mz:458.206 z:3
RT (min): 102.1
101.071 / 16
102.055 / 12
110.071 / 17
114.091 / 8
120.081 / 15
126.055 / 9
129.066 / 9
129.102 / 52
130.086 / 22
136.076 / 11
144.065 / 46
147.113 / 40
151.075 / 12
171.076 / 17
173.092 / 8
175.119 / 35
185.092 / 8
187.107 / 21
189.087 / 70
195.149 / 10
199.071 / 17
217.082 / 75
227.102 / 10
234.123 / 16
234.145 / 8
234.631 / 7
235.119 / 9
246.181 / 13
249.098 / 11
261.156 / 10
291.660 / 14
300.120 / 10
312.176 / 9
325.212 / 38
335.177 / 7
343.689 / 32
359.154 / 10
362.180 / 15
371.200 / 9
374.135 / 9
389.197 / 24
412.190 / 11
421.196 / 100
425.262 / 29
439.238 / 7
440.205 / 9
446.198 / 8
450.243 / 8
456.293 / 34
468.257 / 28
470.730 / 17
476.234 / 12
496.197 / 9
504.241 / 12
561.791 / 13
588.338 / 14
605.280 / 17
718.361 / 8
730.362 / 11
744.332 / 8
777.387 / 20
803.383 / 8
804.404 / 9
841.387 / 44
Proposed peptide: DTTDVPEM[Oxidation]PHSK
P(correct): 0.99
Modifications: oxidation on M8
Intensity explained: 51%
Bond coverage: 8 of 11
Species: Homo sapiens
Observed mass: 1371.596 Da
Labelled peaks: y7^2+ at 421.196; b2 at 217.082; a2 at 189.087; y1-H2O at 129.102; y7 at 841.387; y1 at 147.113; y4 at 468.257; y7-CH4SO^2+ at 389.197; y1-NH3 at 130.086; y7-CH4SO at 777.387; y8^2+ at 470.730; b2-H2O at 199.071; immonium H at 110.071; immonium E at 102.055; y7-H2O^2+ at 412.190; int. PE at 227.102; b3-H2O at 300.120; y3 at 371.200; int. PH at 235.119; int. PEM[Oxidation] at 374.135; y2 at 234.145; y6 at 744.332; y4-H2O at 450.243; y4^2+ at 234.631

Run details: Sample origin: Homo sapiens. Conditions of this sample: extract: multidrug inhibitor bead kinase enrichment; method: 2 m monolithic silica-C18 column, Q Exactive. Protease used: trypsin. Fragmentation was done with HCD.